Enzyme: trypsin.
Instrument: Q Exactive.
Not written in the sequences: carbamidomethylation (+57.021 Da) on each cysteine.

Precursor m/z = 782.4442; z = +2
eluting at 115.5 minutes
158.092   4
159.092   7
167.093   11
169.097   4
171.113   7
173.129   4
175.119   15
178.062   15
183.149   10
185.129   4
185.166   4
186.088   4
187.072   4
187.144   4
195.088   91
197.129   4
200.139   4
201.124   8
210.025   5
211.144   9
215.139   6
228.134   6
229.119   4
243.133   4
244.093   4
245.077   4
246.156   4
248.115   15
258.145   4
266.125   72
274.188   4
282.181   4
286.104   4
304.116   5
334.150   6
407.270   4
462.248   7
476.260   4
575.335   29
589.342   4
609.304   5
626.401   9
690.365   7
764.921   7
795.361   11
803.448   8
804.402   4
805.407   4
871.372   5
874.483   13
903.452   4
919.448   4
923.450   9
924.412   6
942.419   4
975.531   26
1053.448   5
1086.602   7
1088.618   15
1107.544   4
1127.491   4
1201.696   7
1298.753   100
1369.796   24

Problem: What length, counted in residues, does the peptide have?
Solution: 15 amino acid residues.

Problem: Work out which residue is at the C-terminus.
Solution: R (arginine).

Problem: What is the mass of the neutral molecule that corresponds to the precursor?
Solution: Multiplying (m/z − 1.00728) by 2 gives a neutral mass of 1562.874 Da.

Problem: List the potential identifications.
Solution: GHAPLLTALDIGVMR, probability 99%

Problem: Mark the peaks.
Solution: y1-NH3+ (158.092), a2+ (167.093), int(AP) (169.097), int(IG) (171.113), y1+ (175.119), int(PL-CO) (183.149), int(AL) (185.129), int(LT-CO) (187.144), b2+ (195.088), int(LT-H2O) (197.129), int(LD-CO) (201.124), int(PL) (211.144), int(LT) (215.139), int(LD) (229.119), b3-H2O+ (248.115), b3+ (266.125), int(APL) (282.181), y4+ (462.248), b5+ (476.260), y5+ (575.335), b6+ (589.342), y6+ (690.365), y7+ (803.448), y8+ (874.483), y9+ (975.531), y10+ (1088.618), y11+ (1201.696), y12+ (1298.753), y13+ (1369.796)

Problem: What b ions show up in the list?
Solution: b2, b3, b5 and b6.

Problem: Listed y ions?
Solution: y1, y4, y5, y6, y7, y8, y9, y10, y11, y12 and y13.

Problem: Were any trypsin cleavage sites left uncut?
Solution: Zero.

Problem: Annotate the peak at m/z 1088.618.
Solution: The peak at m/z 1088.618 is the ion y10+, which here means the last 10 residues (LTALDIGVMR), charge 1+.